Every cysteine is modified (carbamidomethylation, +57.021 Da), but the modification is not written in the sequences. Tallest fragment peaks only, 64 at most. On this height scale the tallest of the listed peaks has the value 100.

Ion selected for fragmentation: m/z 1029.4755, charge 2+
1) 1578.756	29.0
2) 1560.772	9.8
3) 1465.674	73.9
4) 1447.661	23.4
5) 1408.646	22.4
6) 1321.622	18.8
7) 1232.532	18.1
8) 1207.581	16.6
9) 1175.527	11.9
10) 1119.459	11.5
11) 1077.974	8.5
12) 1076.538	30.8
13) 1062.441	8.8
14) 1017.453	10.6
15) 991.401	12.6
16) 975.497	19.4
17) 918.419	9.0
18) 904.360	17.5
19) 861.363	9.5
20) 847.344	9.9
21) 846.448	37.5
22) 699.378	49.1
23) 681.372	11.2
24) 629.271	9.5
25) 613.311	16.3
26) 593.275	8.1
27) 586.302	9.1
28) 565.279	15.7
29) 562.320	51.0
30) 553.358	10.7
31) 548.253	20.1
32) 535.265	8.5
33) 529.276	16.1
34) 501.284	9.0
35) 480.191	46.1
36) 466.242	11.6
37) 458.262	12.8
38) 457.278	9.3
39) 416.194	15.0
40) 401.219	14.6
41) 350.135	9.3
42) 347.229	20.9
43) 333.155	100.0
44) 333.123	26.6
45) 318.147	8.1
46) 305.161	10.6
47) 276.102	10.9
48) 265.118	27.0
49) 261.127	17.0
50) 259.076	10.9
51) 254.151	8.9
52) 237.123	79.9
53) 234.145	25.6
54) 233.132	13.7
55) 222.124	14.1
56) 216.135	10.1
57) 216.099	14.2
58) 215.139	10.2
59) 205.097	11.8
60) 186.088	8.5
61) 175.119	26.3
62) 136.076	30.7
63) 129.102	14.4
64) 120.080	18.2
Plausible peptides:
1) FGQM[Oxidation]LGSNMTEFHSQISK | very strong, 99%
Modifications: oxidation on M4
Calculated monoisotopic mass: 2056.9346 Da
Precursor mass error: +0.9 ppm
Explained intensity: 66%
Bond coverage: 14 of 17
Protein: Cytoplasmic dynein 1 heavy chain 1 (DYNC1H1, Q14204)
Species: Homo sapiens
Annotated peaks:
1) 1578.756	29.0 = y14
2) 1560.772	9.8 = unassigned
3) 1465.674	73.9 = y13
4) 1447.661	23.4 = y13-H2O
5) 1408.646	22.4 = y12
6) 1321.622	18.8 = y11
7) 1232.532	18.1 = unassigned
8) 1207.581	16.6 = y10
9) 1175.527	11.9 = unassigned
10) 1119.459	11.5 = unassigned
11) 1077.974	8.5 = unassigned
12) 1076.538	30.8 = y9
13) 1062.441	8.8 = unassigned
14) 1017.453	10.6 = unassigned
15) 991.401	12.6 = unassigned
16) 975.497	19.4 = y8
17) 918.419	9.0 = y16-H2O²⁺
18) 904.360	17.5 = unassigned
19) 861.363	9.5 = unassigned
20) 847.344	9.9 = unassigned
21) 846.448	37.5 = y7
22) 699.378	49.1 = y6
23) 681.372	11.2 = y6-H2O
24) 629.271	9.5 = unassigned
25) 613.311	16.3 = unassigned
26) 593.275	8.1 = b5
27) 586.302	9.1 = b6-CH4SO
28) 565.279	15.7 = a5
29) 562.320	51.0 = y5
30) 553.358	10.7 = unassigned
31) 548.253	20.1 = unassigned
32) 535.265	8.5 = unassigned
33) 529.276	16.1 = b5-CH4SO
34) 501.284	9.0 = unassigned
35) 480.191	46.1 = b4
36) 466.242	11.6 = HSQI internal
37) 458.262	12.8 = y4-NH3
38) 457.278	9.3 = y4-H2O
39) 416.194	15.0 = b4-CH4SO
40) 401.219	14.6 = unassigned
41) 350.135	9.3 = unassigned
42) 347.229	20.9 = y3
43) 333.155	100.0 = b3
44) 333.123	26.6 = GQM[Oxidation] internal
45) 318.147	8.1 = M[Oxidation]LG internal
46) 305.161	10.6 = a3
47) 276.102	10.9 = QM[Oxidation] internal
48) 265.118	27.0 = unassigned
49) 261.127	17.0 = M[Oxidation]L internal
50) 259.076	10.9 = unassigned
51) 254.151	8.9 = unassigned
52) 237.123	79.9 = unassigned
53) 234.145	25.6 = y2
54) 233.132	13.7 = M[Oxidation]L-CO internal
55) 222.124	14.1 = unassigned
56) 216.135	10.1 = y2-H2O
57) 216.099	14.2 = SQ internal
58) 215.139	10.2 = unassigned
59) 205.097	11.8 = b2
60) 186.088	8.5 = GQ internal
61) 175.119	26.3 = unassigned
62) 136.076	30.7 = unassigned
63) 129.102	14.4 = y1-H2O
64) 120.080	18.2 = Imm-F

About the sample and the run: The specimen is from Homo sapiens. enzyme=trypsin. Precursor fragmentation: HCD.